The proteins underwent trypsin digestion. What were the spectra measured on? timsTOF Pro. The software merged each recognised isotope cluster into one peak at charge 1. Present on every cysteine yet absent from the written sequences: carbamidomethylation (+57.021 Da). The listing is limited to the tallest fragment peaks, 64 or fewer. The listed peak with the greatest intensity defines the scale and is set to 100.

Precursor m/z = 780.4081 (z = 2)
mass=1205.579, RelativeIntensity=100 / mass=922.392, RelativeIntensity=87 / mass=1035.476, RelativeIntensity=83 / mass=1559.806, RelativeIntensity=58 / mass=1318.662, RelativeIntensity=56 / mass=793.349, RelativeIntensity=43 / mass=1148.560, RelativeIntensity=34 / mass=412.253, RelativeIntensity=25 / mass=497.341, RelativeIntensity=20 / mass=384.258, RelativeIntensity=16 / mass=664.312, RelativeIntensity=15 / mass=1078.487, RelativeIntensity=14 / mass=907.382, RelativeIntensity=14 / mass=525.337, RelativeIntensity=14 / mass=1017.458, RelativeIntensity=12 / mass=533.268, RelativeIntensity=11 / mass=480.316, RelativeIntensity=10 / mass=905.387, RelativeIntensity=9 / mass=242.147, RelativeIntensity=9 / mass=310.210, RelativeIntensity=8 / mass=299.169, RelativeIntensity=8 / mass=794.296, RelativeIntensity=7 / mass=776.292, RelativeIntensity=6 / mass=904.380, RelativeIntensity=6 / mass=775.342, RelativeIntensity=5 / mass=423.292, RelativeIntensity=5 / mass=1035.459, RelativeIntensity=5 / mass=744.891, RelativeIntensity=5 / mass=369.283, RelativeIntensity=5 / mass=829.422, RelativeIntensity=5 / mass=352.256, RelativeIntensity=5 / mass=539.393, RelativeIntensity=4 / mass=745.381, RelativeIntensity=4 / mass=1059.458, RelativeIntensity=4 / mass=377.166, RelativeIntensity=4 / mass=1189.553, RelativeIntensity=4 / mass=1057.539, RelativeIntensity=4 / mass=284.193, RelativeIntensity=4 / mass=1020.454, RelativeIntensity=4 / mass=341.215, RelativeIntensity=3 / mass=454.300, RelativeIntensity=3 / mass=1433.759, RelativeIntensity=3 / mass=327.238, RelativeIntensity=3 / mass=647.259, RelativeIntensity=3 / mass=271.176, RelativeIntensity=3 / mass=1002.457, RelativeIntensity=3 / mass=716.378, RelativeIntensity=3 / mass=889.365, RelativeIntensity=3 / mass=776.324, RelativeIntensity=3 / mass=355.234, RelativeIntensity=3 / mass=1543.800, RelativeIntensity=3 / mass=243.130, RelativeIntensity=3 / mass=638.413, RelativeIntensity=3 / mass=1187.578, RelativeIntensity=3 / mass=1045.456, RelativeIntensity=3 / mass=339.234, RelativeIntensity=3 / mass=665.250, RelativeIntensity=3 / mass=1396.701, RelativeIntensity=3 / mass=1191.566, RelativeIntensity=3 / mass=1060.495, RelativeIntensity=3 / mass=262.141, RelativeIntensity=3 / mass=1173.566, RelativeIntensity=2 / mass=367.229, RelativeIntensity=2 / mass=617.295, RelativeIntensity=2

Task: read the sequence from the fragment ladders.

At charge 2+, a precursor m/z of 780.4081 gives a neutral mass of 1558.802 Da.

Starting from water plus a proton (19.018), the y series reads from the C-terminus:
y2 262.141: +243.123 = maybe D + K, or R + S; order not shown
y3 377.166: +115.025 = D
y4 533.268: +156.102 = R
y5 664.312: +131.044 = M
y6 793.349: +129.037 = E
y7 922.392: +129.043 = E
y8 1035.476: +113.084 = L/I
y9 1148.560: +113.084 = L/I
y10 1205.579: +57.019 = G
y11 1318.662: +113.083 = L/I
Step from the last y ion to MH+: 241.15 = maybe L/I + Q; order not shown

b series (read from the N-terminus; start 1.007, a proton):
b 242.147: +241.140 = maybe L/I + Q; order not shown
b 355.234: +113.087 = L/I
b 412.253: +57.019 = G
b 525.337: +113.084 = L/I
b 638.413: +113.076 = L/I

Result: [241.140]LGLLEEMRD[243.123], incomplete where a mass is shown. Read L as L or I.

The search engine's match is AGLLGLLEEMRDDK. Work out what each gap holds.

241.140 Da is AGL, whose residues add up to 241.143.
243.123 Da is DK, whose residues add up to 243.122.
Its calculated mass is 1558.802 Da, and the precursor gives 1558.802.

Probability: 99%
Labelled peaks: 242.147 -> b3, 262.141 -> y2, 327.238 -> a4, 341.215 -> internal-GLLG, 355.234 -> b4, 377.166 -> y3, 384.258 -> a5, 412.253 -> b5, 497.341 -> a6, 525.337 -> b6, 533.268 -> y4, 638.413 -> b7, 664.312 -> y5, 716.378 -> y12++, 744.891 -> y13++, 775.342 -> y6-H2O, 776.324 -> y6-NH3, 793.349 -> y6, 904.380 -> y7-H2O, 922.392 -> y7, 1017.458 -> y8-H2O, 1035.476 -> y8, 1148.560 -> y9, 1187.578 -> y10-H2O, 1205.579 -> y10, 1318.662 -> y11, 1559.806 -> prec